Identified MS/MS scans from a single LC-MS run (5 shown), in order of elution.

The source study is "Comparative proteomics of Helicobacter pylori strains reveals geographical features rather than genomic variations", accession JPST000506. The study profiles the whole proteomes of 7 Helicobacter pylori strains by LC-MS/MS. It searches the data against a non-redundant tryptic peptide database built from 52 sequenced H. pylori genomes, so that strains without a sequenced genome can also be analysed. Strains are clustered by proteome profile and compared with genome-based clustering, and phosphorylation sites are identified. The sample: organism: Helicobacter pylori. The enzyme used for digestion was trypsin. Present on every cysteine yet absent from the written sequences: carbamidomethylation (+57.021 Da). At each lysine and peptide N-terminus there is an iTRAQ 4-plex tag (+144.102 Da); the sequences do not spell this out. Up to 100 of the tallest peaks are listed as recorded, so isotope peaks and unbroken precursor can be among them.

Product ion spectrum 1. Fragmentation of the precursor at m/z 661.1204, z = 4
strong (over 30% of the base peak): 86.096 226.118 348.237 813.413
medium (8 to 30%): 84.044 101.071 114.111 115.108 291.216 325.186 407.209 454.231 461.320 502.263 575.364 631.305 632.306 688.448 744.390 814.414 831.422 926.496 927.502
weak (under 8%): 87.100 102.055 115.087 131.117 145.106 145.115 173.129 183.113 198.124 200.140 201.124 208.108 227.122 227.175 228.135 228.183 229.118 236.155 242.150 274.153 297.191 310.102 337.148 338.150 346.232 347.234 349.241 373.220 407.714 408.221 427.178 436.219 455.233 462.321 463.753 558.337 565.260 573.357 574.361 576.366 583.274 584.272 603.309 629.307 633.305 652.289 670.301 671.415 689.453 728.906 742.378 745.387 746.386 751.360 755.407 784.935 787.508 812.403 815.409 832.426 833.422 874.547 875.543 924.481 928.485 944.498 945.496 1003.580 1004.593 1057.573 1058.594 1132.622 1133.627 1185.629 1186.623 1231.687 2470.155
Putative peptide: EVEEISLLQPQVEESVLNLGK (very strong, 99%)
Theoretical neutral mass: 2640.4465 Da | Mass error: +2.2 ppm | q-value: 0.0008
What each peak is:
84.04: imm E-H2O
86.10: imm L/I
87.10: imm L/I isotope
101.07: imm Q
102.06: imm E
114.11: reporter ion
115.11: reporter ion
173.13: internal IS-CO
183.11: internal IS-H2O
198.12: internal QP-CO
200.14: internal QV-CO
201.12: internal IS
226.12: internal QP
227.12: internal QP isotope
227.18: internal LL
228.14: internal QV
229.12: internal VE
242.15: internal LQ
274.15: b1
291.22: y1
325.19: internal PQV
348.24: y2
349.24: y2 isotope
373.22: b2
454.23: internal PQVE
455.23: internal PQVE isotope
461.32: y3
462.32: y3 isotope
502.26: b3
558.34: y4-NH3
575.36: y4
576.37: y4 isotope
583.27: internal PQVEE
584.27: internal PQVEE isotope
603.31: a4
631.31: b4
632.31: b4 isotope
633.31: b4 2nd isotope
670.30: internal PQVEES
671.42: y5-NH3
688.45: y5
689.45: y5 isotope
728.91: y12(2+)
744.39: b5
745.39: b5 isotope
746.39: b5 2nd isotope
787.51: y6
813.41: b6-H2O
814.41: b6-H2O isotope
831.42: b6
832.43: b6 isotope
833.42: b6 2nd isotope
874.55: y7
875.54: y7 isotope
926.50: b7-H2O
927.50: b7-H2O isotope
944.50: b7
945.50: b7 isotope
1003.58: y8
1057.57: b8
1132.62: y9
1133.63: y9 isotope
1185.63: b9
1186.62: b9 isotope
1231.69: y10

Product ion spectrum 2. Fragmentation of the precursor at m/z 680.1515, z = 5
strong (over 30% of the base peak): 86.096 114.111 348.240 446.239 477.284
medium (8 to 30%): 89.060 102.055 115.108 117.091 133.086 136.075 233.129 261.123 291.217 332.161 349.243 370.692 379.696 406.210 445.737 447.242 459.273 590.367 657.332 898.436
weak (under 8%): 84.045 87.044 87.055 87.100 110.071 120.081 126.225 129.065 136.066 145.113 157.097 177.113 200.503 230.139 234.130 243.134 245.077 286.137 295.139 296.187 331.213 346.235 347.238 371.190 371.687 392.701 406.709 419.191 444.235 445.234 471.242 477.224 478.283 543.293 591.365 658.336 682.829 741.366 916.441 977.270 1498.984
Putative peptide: SVDPNTASPYASYLQYGHIAGIDEILEGK (strong, 90%)
Theoretical neutral mass: 3395.7129 Da | Mass error: +2.4 ppm | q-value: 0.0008
What each peak is:
84.05: imm E-H2O
86.10: imm L/I
87.06: imm N
87.10: imm L/I isotope
102.06: imm E
110.07: imm H
114.11: reporter ion
115.11: reporter ion
129.07: internal AG
136.08: imm Y
230.14: y3-H2O(2+)
233.13: internal PY-CO
234.13: internal PY-CO isotope
243.13: internal EI
245.08: internal DE
261.12: internal PY
291.22: y1
331.21: b2
332.16: internal PYA
348.24: y2
349.24: y2 isotope
446.24: b3
447.24: b3 isotope
459.27: y3-H2O
471.24: internal YGHI
477.28: y3
478.28: y3 isotope
543.29: b4
590.37: y4
591.37: y4 isotope
657.33: b5
658.34: b5 isotope
741.37: b6-NH3
898.44: b8-H2O
916.44: b8

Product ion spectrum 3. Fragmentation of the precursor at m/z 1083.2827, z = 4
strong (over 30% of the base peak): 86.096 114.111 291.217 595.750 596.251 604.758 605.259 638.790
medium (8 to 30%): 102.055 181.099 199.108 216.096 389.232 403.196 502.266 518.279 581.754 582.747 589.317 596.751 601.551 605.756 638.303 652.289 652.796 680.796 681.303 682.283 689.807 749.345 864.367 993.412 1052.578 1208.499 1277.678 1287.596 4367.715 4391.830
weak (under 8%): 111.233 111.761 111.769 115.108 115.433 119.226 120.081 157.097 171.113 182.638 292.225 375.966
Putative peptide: MIEACDENTIGVVPTFGVTYTGNYEFPQPLHDALDK (strong, 90%)
Theoretical neutral mass: 4329.0853 Da | Mass error: +3.8 ppm | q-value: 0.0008
What each peak is:
86.10: imm L/I
102.06: imm E
114.11: reporter ion
115.11: reporter ion
120.08: imm F
291.22: y1
389.23: b2
403.20: internal PTFG
502.27: internal PTFGV
518.28: b3
589.32: b4
749.35: b5
864.37: b6
993.41: b7
1052.58: y8
1208.50: b9
1277.68: y10

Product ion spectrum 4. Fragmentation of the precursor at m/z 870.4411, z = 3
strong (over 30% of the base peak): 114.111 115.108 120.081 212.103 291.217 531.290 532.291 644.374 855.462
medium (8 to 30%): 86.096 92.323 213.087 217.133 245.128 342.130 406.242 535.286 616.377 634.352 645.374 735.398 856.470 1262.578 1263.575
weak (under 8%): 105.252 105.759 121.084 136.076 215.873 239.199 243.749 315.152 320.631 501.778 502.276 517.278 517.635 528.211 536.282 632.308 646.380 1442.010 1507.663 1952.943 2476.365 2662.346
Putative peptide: SLADLPNFTPFPDEWTVEDK (strong, 90%)
Theoretical neutral mass: 2608.2941 Da | Mass error: +2.8 ppm | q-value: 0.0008
What each peak is:
86.10: imm L/I
114.11: reporter ion
115.11: reporter ion
120.08: imm F
121.08: imm F isotope
212.10: internal PN
213.09: internal PD
217.13: internal PF-CO
245.13: internal PF
291.22: y1
342.13: internal PDE
406.24: y2
517.28: y3-H2O
528.21: internal PDEW
531.29: b4
532.29: b4 isotope
535.29: y3
616.38: a5
634.35: y4
644.37: b5
645.37: b5 isotope
646.38: b5 2nd isotope
735.40: y5
855.46: b7
856.47: b7 isotope

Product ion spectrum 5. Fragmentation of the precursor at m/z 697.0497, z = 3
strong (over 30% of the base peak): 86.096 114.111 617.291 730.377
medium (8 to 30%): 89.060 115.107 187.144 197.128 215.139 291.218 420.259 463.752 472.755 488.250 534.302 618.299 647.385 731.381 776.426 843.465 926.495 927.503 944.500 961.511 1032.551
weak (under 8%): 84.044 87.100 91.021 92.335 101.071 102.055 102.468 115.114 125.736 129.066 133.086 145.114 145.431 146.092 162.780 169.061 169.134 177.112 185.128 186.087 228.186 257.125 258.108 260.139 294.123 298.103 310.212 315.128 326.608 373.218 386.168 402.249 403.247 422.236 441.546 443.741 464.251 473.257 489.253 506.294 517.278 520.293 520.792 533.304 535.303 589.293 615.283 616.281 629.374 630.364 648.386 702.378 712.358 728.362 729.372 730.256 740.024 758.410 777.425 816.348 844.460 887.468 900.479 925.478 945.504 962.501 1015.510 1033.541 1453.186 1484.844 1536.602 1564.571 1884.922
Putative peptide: DLDEIITIAGQELNEK (very strong, 99%)
Theoretical neutral mass: 2088.1194 Da | Mass error: +3.8 ppm | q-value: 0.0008
What each peak is:
84.04: imm E-H2O
86.10: imm L/I
87.10: imm L/I isotope
101.07: imm Q
102.06: imm E
114.11: reporter ion
115.11: reporter ion
115.11: reporter ion
129.07: internal AG
185.13: internal IA
186.09: internal GQ
187.14: internal IT-CO
197.13: internal IT-H2O
215.14: internal IT
257.13: internal AGQ
258.11: internal QE
260.14: b1
291.22: y1
315.13: internal GQE
373.22: b2
386.17: internal AGQE
402.25: y2-H2O
420.26: y2
443.74: y6-H2O(2+)
488.25: b3
489.25: b3 isotope
517.28: y3-NH3
534.30: y3
535.30: y3 isotope
617.29: b4
618.30: b4 isotope
629.37: y4-H2O
630.36: y4-NH3
647.39: y4
648.39: y4 isotope
702.38: a5
712.36: b5-H2O
730.38: b5
731.38: b5 isotope
758.41: y5-H2O
776.43: y5
777.43: y5 isotope
843.47: b6
887.47: y6-NH3
926.50: b7-H2O
927.50: b7-H2O isotope
944.50: b7
945.50: b7 isotope
961.51: y7
1015.51: y8-NH3
1032.55: y8